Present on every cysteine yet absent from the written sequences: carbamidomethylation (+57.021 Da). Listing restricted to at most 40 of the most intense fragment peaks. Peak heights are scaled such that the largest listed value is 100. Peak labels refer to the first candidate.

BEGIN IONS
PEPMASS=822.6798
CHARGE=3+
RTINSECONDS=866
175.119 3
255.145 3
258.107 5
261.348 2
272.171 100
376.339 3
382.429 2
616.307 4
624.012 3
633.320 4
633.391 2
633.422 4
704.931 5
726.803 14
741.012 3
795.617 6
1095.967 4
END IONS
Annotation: [(175.119, "y1"), (272.171, "y2"), (616.307, "y6"), (1095.967, "y22²⁺"), (255.145, "y2-NH3"), (258.107, "b3-H2O")]
Rank 1: SSTSTSSSSEHNGNASDDVASADPR
Confidence in the match: 60%
Close rivals: something else (prob. 40%)

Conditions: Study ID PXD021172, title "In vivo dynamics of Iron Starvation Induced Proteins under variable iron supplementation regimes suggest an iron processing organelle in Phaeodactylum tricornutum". The sample was taken from Phaeodactylum tricornutum. Protease for the digest: trypsin. Instrument | Q Exactive Plus.